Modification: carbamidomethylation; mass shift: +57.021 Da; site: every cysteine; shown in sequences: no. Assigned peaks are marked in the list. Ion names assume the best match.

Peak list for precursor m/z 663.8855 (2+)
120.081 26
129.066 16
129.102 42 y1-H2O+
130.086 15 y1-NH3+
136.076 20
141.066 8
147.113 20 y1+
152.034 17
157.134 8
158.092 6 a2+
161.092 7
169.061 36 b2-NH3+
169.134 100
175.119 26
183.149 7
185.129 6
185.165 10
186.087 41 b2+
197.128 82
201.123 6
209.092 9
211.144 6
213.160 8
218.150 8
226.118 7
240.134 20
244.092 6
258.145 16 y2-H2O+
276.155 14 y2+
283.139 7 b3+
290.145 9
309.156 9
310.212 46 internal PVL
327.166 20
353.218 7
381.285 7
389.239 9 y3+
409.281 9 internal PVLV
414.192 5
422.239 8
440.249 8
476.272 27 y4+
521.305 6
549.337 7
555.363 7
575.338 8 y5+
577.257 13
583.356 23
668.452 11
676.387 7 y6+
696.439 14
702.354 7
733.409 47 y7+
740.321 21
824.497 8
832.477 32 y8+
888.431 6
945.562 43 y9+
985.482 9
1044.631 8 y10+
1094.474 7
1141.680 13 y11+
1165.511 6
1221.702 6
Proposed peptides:
- GQPVLVGTVSIEK [0.99]
PTMs: none
Share of listed intensity explained: 42%
Backbone bonds with an ion: 11 of 12
Precursor neutral mass: 1325.756 Da
Residues whose order the peaks leave open: G1-Q2

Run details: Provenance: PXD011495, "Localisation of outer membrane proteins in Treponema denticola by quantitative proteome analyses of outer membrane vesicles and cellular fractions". Organism: Treponema denticola ATCC 35405. Sample details: strain: ATCC 35405. Peptides were generated by digestion with trypsin. Run on Q Exactive.